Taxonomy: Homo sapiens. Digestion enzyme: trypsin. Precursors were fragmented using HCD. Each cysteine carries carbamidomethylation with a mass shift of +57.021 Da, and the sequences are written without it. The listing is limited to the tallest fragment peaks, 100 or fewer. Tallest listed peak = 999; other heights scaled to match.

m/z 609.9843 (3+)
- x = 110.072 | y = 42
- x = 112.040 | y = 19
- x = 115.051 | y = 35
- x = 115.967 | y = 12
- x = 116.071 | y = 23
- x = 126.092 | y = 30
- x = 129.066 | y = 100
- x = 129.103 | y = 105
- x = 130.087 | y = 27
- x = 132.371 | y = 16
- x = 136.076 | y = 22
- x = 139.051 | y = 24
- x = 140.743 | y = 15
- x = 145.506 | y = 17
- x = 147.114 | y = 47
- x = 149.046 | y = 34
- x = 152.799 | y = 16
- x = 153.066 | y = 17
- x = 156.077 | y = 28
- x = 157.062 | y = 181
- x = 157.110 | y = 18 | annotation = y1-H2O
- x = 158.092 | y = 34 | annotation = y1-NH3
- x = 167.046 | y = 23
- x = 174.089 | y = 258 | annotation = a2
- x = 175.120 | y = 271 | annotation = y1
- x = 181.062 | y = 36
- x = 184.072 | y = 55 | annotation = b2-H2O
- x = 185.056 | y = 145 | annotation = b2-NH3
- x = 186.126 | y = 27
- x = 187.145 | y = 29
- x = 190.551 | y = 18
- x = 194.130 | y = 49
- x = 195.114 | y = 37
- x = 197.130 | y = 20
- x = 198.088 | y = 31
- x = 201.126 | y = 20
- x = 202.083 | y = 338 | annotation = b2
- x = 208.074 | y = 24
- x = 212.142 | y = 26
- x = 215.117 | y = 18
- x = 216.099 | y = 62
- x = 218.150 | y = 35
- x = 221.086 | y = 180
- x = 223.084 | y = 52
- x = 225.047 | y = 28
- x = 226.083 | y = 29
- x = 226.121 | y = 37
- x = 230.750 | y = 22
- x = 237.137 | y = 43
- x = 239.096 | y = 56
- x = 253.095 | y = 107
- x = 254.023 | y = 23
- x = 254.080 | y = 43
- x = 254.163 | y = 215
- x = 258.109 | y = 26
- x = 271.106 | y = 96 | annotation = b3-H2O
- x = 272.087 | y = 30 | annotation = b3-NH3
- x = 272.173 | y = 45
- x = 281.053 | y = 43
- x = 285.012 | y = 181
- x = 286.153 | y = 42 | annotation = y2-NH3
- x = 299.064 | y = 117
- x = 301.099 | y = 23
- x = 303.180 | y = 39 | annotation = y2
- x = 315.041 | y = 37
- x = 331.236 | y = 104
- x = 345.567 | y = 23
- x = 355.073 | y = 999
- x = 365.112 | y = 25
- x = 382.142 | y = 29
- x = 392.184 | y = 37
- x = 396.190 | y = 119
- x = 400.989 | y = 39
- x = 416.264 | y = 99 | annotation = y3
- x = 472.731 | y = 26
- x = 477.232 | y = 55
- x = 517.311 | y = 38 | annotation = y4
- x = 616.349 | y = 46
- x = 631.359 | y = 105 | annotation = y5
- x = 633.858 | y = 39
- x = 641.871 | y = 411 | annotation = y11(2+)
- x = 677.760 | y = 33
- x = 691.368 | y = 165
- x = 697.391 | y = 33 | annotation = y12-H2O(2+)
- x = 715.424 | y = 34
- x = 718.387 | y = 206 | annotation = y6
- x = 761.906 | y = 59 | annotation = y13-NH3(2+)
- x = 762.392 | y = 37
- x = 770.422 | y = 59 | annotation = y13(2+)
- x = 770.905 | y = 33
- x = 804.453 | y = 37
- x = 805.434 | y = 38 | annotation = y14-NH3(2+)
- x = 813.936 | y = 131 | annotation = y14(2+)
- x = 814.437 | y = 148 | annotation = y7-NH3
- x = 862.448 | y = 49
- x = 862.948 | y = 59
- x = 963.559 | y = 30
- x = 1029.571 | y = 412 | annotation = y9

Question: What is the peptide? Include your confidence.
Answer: NSSQEPRPTLSNTIQR
Confidence: 99%

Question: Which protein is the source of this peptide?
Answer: Aryl hydrocarbon receptor nuclear translocator (ARNT, P27540), residues 466 to 481.

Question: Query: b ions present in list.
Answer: b2.